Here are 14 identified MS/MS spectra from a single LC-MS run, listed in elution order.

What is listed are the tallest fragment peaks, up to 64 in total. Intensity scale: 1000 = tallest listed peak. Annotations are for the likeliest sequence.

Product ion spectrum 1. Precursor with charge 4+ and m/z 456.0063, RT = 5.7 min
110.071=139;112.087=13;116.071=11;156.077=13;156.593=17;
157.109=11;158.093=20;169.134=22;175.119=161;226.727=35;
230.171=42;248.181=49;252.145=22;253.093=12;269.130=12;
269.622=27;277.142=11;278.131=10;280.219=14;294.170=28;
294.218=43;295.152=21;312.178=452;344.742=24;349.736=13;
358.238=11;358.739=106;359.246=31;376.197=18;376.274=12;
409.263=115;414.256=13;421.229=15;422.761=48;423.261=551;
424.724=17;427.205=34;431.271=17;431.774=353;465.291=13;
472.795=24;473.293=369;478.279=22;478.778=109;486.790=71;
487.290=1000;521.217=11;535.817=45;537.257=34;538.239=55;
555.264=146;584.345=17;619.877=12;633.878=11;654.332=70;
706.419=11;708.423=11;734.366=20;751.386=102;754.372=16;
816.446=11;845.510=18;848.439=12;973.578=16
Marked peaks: {"175.119": "y1 +R", "312.178": "y2 +H", "156.593": "y2²⁺", "427.205": "y3 +D", "555.264": "y4 +Q", "654.332": "y5 +V", "751.386": "y6 +P", "376.197": "y6²⁺", "848.439": "y7 +P", "424.724": "y7²⁺", "277.142": "y9⁴⁺ +EQ", "294.218": "b1²⁺ +(tmt)-K(tmt)", "358.739": "b2²⁺ +E", "845.510": "b3 +E", "423.261": "b3²⁺", "973.578": "b4 +Q", "487.290": "b4²⁺", "535.817": "b5²⁺ +P", "584.345": "b6²⁺ +P", "633.878": "b7²⁺ +V", "157.109": "y1-H2O", "158.093": "y1-NH3", "294.170": "y2-H2O", "295.152": "y2-NH3", "537.257": "y4-H2O", "538.239": "y4-NH3", "269.130": "y4-H2O²⁺", "269.622": "y4-NH3²⁺", "734.366": "y6-NH3", "349.736": "b2-H2O²⁺", "414.256": "b3-H2O²⁺", "478.778": "b4-NH3²⁺", "253.093": "internal DH", "110.071": "imm. H", "112.087": "imm. R-NH3", "230.171": "cleaved tag", "359.246": "b2²⁺ 13C"}
Call: (tmt)-K(tmt)EEQPPVQDHR
Conf.: 0.90
Calculated monoisotopic mass: 1819.9946 Da | Bonds covered: 10 of 10

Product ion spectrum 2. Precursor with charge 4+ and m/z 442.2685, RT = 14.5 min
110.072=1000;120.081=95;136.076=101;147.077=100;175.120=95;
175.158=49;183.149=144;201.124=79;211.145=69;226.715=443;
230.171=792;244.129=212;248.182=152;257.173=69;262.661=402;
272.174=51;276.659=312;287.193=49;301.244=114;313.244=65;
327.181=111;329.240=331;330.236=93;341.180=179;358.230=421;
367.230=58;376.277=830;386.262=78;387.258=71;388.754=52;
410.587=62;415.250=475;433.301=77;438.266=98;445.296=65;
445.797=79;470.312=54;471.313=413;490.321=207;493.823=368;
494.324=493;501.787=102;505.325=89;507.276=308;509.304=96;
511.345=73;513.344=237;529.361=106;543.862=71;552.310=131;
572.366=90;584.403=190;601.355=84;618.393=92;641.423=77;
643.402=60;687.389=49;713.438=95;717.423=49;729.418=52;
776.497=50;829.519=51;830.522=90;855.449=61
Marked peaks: {"175.120": "y1 +R", "272.174": "y2 +P", "776.497": "y4 +FK(tmt)", "388.754": "y4²⁺", "445.296": "y5²⁺ +L", "493.823": "y6²⁺ +P", "287.193": "b1 +(tmt)-G", "358.230": "b2 +A", "415.250": "b3 +G", "552.310": "b4 +H", "276.659": "b4²⁺", "341.180": "b5²⁺ +E", "330.236": "a2", "387.258": "a3", "110.072": "imm. H", "120.081": "imm. F", "230.171": "cleaved tag"}
Call: (tmt)-GAGHEVPLFK(tmt)PR
Conf.: 0.90
Calculated monoisotopic mass: 1765.0405 Da | Bonds covered: 10 of 11

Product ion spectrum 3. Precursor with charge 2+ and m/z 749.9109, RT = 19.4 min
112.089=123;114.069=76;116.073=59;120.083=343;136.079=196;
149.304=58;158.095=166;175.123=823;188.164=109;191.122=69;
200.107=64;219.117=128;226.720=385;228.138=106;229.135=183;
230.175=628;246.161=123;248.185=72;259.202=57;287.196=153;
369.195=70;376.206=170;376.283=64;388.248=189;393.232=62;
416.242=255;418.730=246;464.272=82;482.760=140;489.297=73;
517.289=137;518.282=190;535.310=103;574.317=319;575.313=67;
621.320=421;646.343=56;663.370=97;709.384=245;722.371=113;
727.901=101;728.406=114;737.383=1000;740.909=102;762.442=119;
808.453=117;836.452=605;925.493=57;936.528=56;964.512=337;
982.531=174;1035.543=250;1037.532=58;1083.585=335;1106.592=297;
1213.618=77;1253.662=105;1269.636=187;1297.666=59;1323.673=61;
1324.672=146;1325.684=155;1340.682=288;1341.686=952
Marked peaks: {"175.123": "y1 +R", "246.161": "y2 +A", "393.232": "y3 +F", "464.272": "y4 +A", "535.310": "y5 +A", "663.370": "y6 +Q", "762.442": "y7 +V", "982.531": "y9 +GY", "1083.585": "y10 +T", "287.196": "b1 +(tmt)-G", "416.242": "b2 +E", "517.289": "b3 +T", "574.317": "b4 +G", "737.383": "b5 +Y", "836.452": "b6 +V", "964.512": "b7 +Q", "1035.543": "b8 +A", "1106.592": "b9 +A", "1253.662": "b10 +F", "158.095": "y1-NH3", "229.135": "y2-NH3", "376.206": "y3-NH3", "518.282": "y5-NH3", "646.343": "y6-NH3", "259.202": "a1", "388.248": "a2", "489.297": "a3", "709.384": "a5", "808.453": "a6", "936.528": "a7", "740.909": "prec-H2O²⁺", "191.122": "internal AF-CO", "200.107": "internal QA", "219.117": "internal AF", "228.138": "internal VQ", "112.089": "imm. R-NH3", "120.083": "imm. F", "136.079": "imm. Y", "230.175": "cleaved tag", "575.313": "b4 13C"}
Call: (tmt)-GETGYVQAAFAR
Conf.: 0.99
Calculated monoisotopic mass: 1497.7779 Da | Bonds covered: 11 of 11

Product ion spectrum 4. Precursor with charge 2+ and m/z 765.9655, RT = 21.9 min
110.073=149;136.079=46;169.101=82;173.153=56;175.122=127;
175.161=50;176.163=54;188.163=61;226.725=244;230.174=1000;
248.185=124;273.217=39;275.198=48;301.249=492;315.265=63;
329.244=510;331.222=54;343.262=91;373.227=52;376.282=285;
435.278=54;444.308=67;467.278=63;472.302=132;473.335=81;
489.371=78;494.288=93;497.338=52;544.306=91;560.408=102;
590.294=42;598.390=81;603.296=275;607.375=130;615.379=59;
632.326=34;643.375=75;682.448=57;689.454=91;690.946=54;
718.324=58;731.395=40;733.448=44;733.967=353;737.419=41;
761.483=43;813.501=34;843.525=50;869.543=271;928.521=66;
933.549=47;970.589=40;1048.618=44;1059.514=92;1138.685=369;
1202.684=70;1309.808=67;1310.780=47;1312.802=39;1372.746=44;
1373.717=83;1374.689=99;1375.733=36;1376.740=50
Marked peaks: {"376.282": "y1 +K(tmt)", "489.371": "y2 +L", "560.408": "y3 +A", "689.454": "y4 +E", "933.549": "y6 +PM(ox)", "467.278": "y6²⁺", "1202.684": "y9 +PAT", "329.244": "b1 +(tmt)-V", "497.338": "b3 +PA", "598.390": "b4 +T", "869.543": "y6-CH4SO", "435.278": "y6-CH4SO²⁺", "970.589": "y7-CH4SO", "1138.685": "y9-CH4SO", "301.249": "a1", "733.967": "prec-CH4SO²⁺", "230.174": "cleaved tag"}
Call: (tmt)-VPATPM(ox)EALK(tmt)
Conf.: 0.99
Calculated monoisotopic mass: 1529.8893 Da | Bonds covered: 7 of 9

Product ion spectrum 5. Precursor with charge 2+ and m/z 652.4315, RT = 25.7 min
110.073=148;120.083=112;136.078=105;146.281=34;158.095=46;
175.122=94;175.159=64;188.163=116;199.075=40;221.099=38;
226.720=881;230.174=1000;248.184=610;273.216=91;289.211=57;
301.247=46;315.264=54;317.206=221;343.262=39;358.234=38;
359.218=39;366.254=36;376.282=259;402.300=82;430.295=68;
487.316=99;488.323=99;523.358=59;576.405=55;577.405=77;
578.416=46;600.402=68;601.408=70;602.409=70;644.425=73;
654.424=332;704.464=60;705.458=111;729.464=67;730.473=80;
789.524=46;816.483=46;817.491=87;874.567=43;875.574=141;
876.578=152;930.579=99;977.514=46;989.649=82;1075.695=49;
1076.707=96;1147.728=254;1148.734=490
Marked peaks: {"376.282": "y1 +K(tmt)", "576.405": "y3 +SL", "704.464": "y4 +Q", "874.567": "y6 +GI", "317.206": "b1 +(tmt)-S", "430.295": "b2 +I", "487.316": "b3 +G", "600.402": "b4 +I", "289.211": "a1", "402.300": "a2", "230.174": "cleaved tag"}
Call: (tmt)-SIGIQSLK(tmt)
Conf.: 0.90
Calculated monoisotopic mass: 1302.8277 Da | Bonds covered: 6 of 7

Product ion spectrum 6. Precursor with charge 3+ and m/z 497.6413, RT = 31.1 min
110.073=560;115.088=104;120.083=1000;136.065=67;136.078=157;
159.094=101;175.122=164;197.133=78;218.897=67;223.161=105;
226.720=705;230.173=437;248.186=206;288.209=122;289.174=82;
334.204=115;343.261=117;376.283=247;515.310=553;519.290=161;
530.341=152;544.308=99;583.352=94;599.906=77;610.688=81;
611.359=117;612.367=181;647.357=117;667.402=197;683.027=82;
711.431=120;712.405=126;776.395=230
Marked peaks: {"175.122": "y1 +R", "288.209": "y2 +L", "530.341": "y4 +IE", "667.402": "y5 +H", "334.204": "y5²⁺", "343.261": "b1 +(tmt)-I", "515.310": "b3 +GD", "612.367": "b4 +P", "711.431": "b5 +V", "110.073": "imm. H", "230.173": "cleaved tag"}
Call: (tmt)-IGDPVLHIELR
Conf.: 0.99
Calculated monoisotopic mass: 1489.8820 Da | Bonds covered: 8 of 10

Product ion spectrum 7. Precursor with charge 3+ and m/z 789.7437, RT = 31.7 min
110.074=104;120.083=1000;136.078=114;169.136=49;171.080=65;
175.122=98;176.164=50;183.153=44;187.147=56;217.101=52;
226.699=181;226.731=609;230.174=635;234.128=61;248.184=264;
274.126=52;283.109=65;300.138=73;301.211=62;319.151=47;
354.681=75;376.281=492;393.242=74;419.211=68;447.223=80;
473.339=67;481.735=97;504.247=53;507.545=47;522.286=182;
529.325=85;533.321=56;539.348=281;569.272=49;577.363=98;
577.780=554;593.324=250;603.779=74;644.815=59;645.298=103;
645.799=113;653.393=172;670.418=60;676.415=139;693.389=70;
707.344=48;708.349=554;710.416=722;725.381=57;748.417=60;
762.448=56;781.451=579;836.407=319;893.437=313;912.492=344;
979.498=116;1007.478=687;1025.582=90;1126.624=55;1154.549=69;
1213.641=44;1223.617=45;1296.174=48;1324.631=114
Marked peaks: {"376.281": "y1 +K(tmt)", "539.348": "y2 +Y", "653.393": "y3 +N", "710.416": "y4 +G", "781.451": "y5 +A", "912.492": "y6 +M", "1025.582": "y7 +L", "1126.624": "y8 +T", "393.242": "b1 +(tmt)-Y", "522.286": "b2 +E", "593.324": "b3 +A", "708.349": "b4 +D", "836.407": "b5 +Q", "893.437": "b6 +G", "1007.478": "b7 +N", "1154.549": "b8 +F", "693.389": "y4-NH3", "1324.631": "b10-H2O", "300.138": "internal QGN", "319.151": "internal GNF", "120.083": "imm. F", "136.078": "imm. Y", "230.174": "cleaved tag"}
Call: (tmt)-YEADQGNFSTLMAGNYK(tmt)
Conf.: 0.99
Calculated monoisotopic mass: 2366.1618 Da | Bonds covered: 16 of 16

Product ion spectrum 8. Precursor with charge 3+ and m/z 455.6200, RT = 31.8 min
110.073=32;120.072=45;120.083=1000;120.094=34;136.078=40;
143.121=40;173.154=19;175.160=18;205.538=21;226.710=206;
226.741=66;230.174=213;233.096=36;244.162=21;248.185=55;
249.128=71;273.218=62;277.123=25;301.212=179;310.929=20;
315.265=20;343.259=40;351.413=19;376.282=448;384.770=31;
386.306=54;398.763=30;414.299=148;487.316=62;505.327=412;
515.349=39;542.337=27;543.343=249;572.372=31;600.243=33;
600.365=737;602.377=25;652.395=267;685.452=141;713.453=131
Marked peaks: {"376.282": "y1 +K(tmt)", "505.327": "y2 +E", "652.395": "y3 +F", "301.212": "b1 +(tmt)-A", "414.299": "b2 +I", "543.343": "b3 +E", "600.365": "b4 +G", "713.453": "b5 +I", "487.316": "y2-H2O", "244.162": "y2-H2O²⁺", "273.218": "a1", "386.306": "a2", "515.349": "a3", "572.372": "a4", "685.452": "a5", "249.128": "internal FE-CO", "277.123": "internal FE", "120.083": "imm. F", "230.174": "cleaved tag"}
Call: (tmt)-AIEGIFEK(tmt)
Conf.: 0.99
Calculated monoisotopic mass: 1363.8117 Da | Bonds covered: 7 of 7

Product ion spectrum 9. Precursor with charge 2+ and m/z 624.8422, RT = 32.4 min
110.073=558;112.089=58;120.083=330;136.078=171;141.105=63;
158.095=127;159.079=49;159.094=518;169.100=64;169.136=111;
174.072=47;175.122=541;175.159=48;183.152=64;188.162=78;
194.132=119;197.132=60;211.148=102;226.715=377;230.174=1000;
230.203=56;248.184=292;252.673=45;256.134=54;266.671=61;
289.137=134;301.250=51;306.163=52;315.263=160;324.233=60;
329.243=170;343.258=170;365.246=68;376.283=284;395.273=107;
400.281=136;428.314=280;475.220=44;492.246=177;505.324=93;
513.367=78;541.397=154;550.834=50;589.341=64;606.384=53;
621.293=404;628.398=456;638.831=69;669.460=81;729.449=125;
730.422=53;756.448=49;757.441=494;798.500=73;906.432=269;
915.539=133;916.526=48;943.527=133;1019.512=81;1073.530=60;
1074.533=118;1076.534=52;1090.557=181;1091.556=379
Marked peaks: {"175.122": "y1 +R", "306.163": "y2 +M", "492.246": "y3 +W", "621.293": "y4 +E", "906.432": "y7 +GID", "343.258": "b1 +(tmt)-I", "400.281": "b2 +G", "513.367": "b3 +I", "628.398": "b4 +D", "757.441": "b5 +E", "943.527": "b6 +W", "158.095": "y1-NH3", "289.137": "y2-NH3", "475.220": "y3-NH3", "315.263": "a1", "729.449": "a5", "915.539": "a6", "112.089": "imm. R-NH3", "159.094": "imm. W", "230.174": "cleaved tag"}
Call: (tmt)-IGIDEWMR
Conf.: 0.99
Calculated monoisotopic mass: 1247.6535 Da | Bonds covered: 7 of 7

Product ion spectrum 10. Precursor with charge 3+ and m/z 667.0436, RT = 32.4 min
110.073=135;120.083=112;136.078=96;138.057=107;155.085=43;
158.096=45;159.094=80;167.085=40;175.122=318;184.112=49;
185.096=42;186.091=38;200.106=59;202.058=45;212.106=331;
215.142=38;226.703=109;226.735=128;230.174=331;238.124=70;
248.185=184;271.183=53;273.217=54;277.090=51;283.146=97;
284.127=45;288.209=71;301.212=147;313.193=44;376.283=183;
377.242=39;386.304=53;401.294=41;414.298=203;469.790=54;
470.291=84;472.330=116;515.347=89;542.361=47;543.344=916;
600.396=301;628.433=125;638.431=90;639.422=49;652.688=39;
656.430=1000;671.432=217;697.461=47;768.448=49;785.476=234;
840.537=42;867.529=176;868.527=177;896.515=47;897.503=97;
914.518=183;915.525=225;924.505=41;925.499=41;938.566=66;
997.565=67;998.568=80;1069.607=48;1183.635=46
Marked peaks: {"175.122": "y1 +R", "288.209": "y2 +I", "401.294": "y3 +L", "472.330": "y4 +A", "600.396": "y6 +GA", "671.432": "y7 +A", "785.476": "y8 +N", "914.518": "y9 +E", "301.212": "b1 +(tmt)-A", "414.298": "b2 +I", "543.344": "b3 +E", "656.430": "b4 +L", "867.529": "b6 +PN", "938.566": "b7 +A", "158.096": "y1-NH3", "271.183": "y2-NH3", "768.448": "y8-NH3", "896.515": "y9-H2O", "997.565": "y10-CH4SO", "273.217": "a1", "386.304": "a2", "515.347": "a3", "628.433": "a4", "184.112": "internal PN-CO", "186.091": "internal NA", "200.106": "internal AGA", "212.106": "internal PN", "277.090": "internal M(ox)E", "283.146": "internal PNA", "313.193": "internal GAAL", "230.174": "cleaved tag", "868.527": "b6 13C", "998.568": "y10-CH4SO 13C"}
Call: (tmt)-AIELPNAM(ox)ENAGAALIR
Conf.: 0.99
Calculated monoisotopic mass: 1998.0771 Da | Bonds covered: 14 of 16

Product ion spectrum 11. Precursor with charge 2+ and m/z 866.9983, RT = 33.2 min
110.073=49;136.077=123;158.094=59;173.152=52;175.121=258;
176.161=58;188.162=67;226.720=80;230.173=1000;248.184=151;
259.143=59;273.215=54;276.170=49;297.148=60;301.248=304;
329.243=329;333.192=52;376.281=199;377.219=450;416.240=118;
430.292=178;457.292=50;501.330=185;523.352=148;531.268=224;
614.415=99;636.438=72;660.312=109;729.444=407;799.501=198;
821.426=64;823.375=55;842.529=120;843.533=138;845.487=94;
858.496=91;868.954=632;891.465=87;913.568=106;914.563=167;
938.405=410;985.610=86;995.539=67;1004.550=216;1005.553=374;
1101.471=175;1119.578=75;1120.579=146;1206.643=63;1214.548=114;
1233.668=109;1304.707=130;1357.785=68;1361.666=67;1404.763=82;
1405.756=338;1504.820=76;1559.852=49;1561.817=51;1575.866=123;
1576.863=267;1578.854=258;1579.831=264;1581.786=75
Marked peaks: {"175.121": "y1 +R", "276.170": "y2 +T", "377.219": "y3 +T", "891.465": "y9", "1004.550": "y10 +L", "1119.578": "y11 +D", "1404.763": "y14 +TAL", "329.243": "b1 +(tmt)-V", "430.292": "b2 +T", "501.330": "b3 +A", "614.415": "b4 +L", "729.444": "b5 +D", "842.529": "b6 +L", "913.568": "b7 +A", "158.094": "y1-NH3", "259.143": "y2-NH3", "301.248": "a1", "230.173": "cleaved tag"}
Call: (tmt)-VTALDLAASGIDTTR
Conf.: 0.99
Calculated monoisotopic mass: 1731.9570 Da | Bonds covered: 10 of 14

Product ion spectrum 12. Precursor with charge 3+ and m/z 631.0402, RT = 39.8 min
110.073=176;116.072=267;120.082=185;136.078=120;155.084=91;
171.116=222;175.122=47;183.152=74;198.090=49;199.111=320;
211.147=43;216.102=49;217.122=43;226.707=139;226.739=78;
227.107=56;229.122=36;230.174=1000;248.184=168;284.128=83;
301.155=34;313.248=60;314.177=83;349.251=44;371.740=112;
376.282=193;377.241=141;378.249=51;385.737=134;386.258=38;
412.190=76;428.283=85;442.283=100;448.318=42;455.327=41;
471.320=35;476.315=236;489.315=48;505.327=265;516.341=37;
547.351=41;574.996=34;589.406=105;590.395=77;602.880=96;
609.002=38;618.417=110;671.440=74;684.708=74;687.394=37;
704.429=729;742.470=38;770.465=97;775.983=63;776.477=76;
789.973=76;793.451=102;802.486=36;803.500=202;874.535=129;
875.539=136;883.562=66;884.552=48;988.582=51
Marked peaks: {"116.072": "y1 +P", "217.122": "y2 +T", "314.177": "y3 +P", "671.440": "y4 +K(tmt)", "802.486": "y5 +M", "377.241": "b1 +(tmt)-F", "476.315": "b2 +V", "589.406": "b3 +I", "704.429": "b4 +D", "803.500": "b5 +V", "874.535": "b6 +A", "988.582": "b7 +N", "199.111": "y2-H2O", "349.251": "a1", "448.318": "a2", "120.082": "imm. F", "230.174": "cleaved tag", "378.249": "b1 13C", "875.539": "b6 13C"}
Call: (tmt)-FVIDVANTMK(tmt)PTP
Conf.: 0.99
Calculated monoisotopic mass: 1890.0691 Da | Bonds covered: 12 of 12

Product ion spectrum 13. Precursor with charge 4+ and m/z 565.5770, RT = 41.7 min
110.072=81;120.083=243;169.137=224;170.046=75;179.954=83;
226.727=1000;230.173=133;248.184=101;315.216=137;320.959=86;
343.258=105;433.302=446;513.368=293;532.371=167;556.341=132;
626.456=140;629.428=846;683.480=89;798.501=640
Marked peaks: {"433.302": "y2 +GK(tmt)", "532.371": "y3 +V", "629.428": "y4 +P", "315.216": "y4²⁺", "343.258": "b1 +(tmt)-I", "513.368": "b3 +LG", "626.456": "b4 +L", "683.480": "b5 +G", "798.501": "b6 +D", "230.173": "cleaved tag"}
Call: (tmt)-ILGLGDLGC(cam)QGM(ox)GIPVGK(tmt)
Conf.: 0.90
Calculated monoisotopic mass: 2258.2532 Da | Bonds covered: 8 of 17

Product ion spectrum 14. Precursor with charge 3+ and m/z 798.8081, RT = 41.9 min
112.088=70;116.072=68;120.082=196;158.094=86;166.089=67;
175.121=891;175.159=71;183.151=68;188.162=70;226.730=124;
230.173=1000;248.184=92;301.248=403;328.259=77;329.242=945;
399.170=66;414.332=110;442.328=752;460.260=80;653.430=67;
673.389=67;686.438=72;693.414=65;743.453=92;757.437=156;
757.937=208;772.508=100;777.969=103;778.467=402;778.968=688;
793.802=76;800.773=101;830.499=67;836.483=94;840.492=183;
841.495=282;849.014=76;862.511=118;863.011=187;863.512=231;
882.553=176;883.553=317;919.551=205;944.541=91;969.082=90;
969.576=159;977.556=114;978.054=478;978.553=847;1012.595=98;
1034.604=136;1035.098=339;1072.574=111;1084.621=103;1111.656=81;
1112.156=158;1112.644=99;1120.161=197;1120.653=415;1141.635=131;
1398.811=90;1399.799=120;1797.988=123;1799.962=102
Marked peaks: {"175.121": "y1 +R", "460.260": "y4 +VAD", "882.553": "y8", "777.969": "y12²⁺", "329.242": "b1 +(tmt)-V", "442.328": "b2 +L", "840.492": "b5 +PWD", "158.094": "y1-NH3", "301.248": "a1", "414.332": "a2", "399.170": "internal PWD", "673.389": "internal GK(tmt)EE", "112.088": "imm. R-NH3", "230.173": "cleaved tag"}
Call: (tmt)-VLPWDGK(tmt)EEPLLVVADR
Conf.: 0.90
Calculated monoisotopic mass: 2393.3724 Da | Bonds covered: 6 of 16

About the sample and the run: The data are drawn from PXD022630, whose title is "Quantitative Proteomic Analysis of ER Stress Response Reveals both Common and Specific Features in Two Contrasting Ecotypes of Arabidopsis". Sample organism: Arabidopsis thaliana. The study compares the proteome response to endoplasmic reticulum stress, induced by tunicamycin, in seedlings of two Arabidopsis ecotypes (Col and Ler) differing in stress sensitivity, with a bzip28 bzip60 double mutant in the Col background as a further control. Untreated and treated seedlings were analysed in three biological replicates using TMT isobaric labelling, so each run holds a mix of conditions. Experimental condition: material: whole seedlings. Protease used: trypsin. Setup: Q Exactive, HCD.